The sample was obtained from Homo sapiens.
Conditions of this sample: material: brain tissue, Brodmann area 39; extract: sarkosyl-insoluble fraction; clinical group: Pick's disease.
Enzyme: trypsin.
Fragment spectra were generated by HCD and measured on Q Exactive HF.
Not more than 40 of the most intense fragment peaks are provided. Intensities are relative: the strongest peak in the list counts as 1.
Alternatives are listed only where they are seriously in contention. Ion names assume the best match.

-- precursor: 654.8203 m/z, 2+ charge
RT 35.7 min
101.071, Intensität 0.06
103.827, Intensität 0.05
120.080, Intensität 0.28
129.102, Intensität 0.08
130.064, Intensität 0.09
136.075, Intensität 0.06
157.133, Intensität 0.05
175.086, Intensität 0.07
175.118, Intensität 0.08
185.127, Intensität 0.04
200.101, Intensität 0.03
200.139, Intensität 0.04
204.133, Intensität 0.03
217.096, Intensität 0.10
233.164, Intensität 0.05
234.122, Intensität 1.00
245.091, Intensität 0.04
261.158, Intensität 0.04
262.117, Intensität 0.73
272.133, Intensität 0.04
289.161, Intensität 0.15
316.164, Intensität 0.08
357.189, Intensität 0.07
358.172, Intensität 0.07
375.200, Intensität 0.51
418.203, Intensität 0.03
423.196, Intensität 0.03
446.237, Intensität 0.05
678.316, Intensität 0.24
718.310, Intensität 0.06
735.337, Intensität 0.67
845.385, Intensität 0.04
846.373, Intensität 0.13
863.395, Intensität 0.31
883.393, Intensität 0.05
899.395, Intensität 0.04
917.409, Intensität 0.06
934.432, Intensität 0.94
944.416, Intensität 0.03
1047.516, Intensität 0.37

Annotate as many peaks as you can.
imm Q 101.071, imm F 120.080, imm Y 136.075, int. IA-CO 157.133, y1 175.118, int. IA 185.127, int. AQ 200.101, int. FI-CO 233.164, a2 234.122, b2-NH3 245.091, int. FI 261.158, b2 262.117, y2-NH3 272.133, y2 289.161, b3-H2O 357.189, b3-NH3 358.172, b3 375.200, y3 418.203, y7-H2O++ 423.196, b4 446.237, y5 678.316, y6-NH3 718.310, y6 735.337, y7-H2O 845.385, y7-NH3 846.373, y7 863.395, y8-NH3 917.409, y8 934.432, y9 1047.516

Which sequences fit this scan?
NFIAQGPYENR (high)

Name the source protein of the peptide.
V-type proton ATPase subunit B, brain isoform (ATP6V1B2, P21281), residues 461 to 471.

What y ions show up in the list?
y1, y2, y3, y5, y6, y7, y8 and y9.

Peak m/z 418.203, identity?
m/z 418.203 is labelled y3, which refers to the last 3 residues (ENR), charge 1+.

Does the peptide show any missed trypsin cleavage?
Missed sites: 0.